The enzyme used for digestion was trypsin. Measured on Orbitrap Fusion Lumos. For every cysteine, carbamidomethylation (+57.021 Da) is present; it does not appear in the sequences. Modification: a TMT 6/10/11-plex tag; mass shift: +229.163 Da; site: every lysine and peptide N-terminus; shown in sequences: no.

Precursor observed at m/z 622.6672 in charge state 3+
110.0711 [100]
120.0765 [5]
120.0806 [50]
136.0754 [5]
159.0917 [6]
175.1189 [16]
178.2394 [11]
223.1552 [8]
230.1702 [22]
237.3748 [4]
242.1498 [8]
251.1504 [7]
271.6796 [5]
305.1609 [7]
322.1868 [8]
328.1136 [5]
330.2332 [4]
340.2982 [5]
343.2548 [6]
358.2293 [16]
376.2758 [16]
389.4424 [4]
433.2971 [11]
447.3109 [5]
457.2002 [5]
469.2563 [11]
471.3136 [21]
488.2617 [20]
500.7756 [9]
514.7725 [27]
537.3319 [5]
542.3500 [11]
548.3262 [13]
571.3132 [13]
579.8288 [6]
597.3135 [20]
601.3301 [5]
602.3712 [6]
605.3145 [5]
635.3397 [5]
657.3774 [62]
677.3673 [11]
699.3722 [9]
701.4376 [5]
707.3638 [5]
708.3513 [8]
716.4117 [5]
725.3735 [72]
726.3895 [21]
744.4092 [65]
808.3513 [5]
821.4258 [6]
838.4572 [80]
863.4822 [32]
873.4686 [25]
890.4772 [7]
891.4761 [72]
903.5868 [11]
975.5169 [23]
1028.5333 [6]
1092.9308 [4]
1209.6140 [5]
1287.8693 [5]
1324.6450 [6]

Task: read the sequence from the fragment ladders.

Neutral mass 1864.980 Da (precursor m/z 622.6672, 3+).

Reading the y ions from the C-terminus, with water plus a proton (19.018) as the start:
y1 175.1189: +156.1011 = R
y2 322.1868: +147.0679 = F
y3 469.2563: +147.0695 = F
y4 597.3135: +128.0572 = Q
y5 725.3735: +128.0600 = Q
y6 838.4572: +113.0837 = L/I
y7 975.5169: +137.0597 = H
y9 1209.6140: +234.0971 = perhaps A + Y, or F + S, or H + P (order unknown)
y10 1324.6450: +115.0310 = D
Last y -> MH+ (whole peptide): 541.34 = a gap (residues unknown)

Reading from the N-terminal end, the b series starts at a proton (1.007):
b1 358.2293: +357.2220 = Q with the terminal +229.16
b2 471.3136: +113.0843 = L/I
b3 542.3500: +71.0364 = A
b4 657.3774: +115.0274 = D
b5 744.4092: +87.0318 = S
b6 891.4761: +147.0669 = F
b7 1028.5333: +137.0572 = H

The spectrum matches QLADSFHLQQFFR, whose calculated mass is 1864.979 Da. The mass differences alone cannot distinguish L from I.

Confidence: very strong
Annotation:
110.0711,Imm-H
838.4572,y6
725.3735,y5
891.4761,b6
744.4092,b5
657.3774,b4
120.0806,Imm-F
863.4822,a6
514.7725,b7(2+)
873.4686,b6-H2O
975.5169,y7
230.1702,tag ion
471.3136,b2
488.2617,y7(2+)
597.3135,y4
175.1189,y1
358.2293,b1
571.3132,b8(2+)
542.3500,b3
469.2563,y3
699.3722,b10(2+)
223.1552,int HL-CO
708.3513,y5-NH3
322.1868,y2
242.1498,int LQ
305.1609,y2-NH3
251.1504,int HL
1028.5333,b7
821.4258,y6-NH3
1324.6450,y10
1209.6140,y9
635.3397,b9(2+)
716.4117,a5
605.3145,y9(2+)
330.2332,a1